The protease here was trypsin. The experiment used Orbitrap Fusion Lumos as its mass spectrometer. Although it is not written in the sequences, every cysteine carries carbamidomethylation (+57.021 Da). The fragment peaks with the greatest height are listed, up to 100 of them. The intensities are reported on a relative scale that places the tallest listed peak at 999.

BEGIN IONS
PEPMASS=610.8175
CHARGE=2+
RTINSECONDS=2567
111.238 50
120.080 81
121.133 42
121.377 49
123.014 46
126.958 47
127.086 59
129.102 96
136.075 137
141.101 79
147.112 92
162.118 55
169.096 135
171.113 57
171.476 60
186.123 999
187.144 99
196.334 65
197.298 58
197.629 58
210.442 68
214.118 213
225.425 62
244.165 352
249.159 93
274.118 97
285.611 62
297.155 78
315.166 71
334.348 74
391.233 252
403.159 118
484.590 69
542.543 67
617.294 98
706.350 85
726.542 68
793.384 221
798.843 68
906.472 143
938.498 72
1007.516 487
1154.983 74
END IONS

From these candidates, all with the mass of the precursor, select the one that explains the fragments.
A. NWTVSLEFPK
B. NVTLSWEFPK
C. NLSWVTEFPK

B
The number of matched b and y ions is 3 for A, 9 for B and 5 for C.

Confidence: 0.99
Peak annotations:
mz,ion
186.123,a2
1007.516,y8
244.165,y2
391.233,y3
793.384,y6
214.118,b2
906.472,y7
403.159,int. SWE
274.118,int. SW
129.102,y1-H2O
147.112,y1
706.350,y5
120.080,Imm-F
297.155,b3-H2O
315.166,b3